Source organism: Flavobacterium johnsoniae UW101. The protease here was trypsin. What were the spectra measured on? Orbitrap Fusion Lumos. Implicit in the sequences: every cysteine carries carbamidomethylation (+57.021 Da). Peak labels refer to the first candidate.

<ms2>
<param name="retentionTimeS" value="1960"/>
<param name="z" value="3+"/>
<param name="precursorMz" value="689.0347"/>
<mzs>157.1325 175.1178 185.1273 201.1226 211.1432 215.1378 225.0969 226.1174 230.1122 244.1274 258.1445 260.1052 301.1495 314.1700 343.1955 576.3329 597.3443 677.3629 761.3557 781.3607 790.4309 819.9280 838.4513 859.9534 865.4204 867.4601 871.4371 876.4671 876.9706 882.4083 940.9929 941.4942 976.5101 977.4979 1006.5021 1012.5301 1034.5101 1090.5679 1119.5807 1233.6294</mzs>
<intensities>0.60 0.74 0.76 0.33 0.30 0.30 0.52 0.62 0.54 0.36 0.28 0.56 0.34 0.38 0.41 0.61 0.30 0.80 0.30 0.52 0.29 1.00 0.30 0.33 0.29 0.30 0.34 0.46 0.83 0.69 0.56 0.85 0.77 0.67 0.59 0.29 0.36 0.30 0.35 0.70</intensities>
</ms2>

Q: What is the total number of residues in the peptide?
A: 19 residues long.

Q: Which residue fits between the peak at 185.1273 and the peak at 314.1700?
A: The observed gap, 129.0427, agrees with the residue mass of glutamate (E), 129.0426.

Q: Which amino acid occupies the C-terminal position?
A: R, that is, arginine.

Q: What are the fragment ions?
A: 157.13 = a2, 175.12 = y1, 185.13 = b2, 314.17 = b3, 576.33 = y10++, 597.34 = y5, 677.36 = y12++, 819.93 = y15++, 859.95 = b16++, 867.46 = y16-H2O++, 876.47 = y16++, 876.97 = y16++ M+1, 940.99 = y17++, 941.49 = y17++ M+1, 976.51 = y18++

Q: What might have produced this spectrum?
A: IAELGLN(+0.98)SDRADVIIHATR (0.95)

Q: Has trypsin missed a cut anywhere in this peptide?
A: Uncut after R10; total 1.

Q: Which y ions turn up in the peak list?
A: y1, y5, y10, y12, y15, y16, y17 and y18.

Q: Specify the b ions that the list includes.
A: b2, b3 and b16.

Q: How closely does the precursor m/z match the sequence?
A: Calculated m/z: 689.0394; error: -6.8 ppm.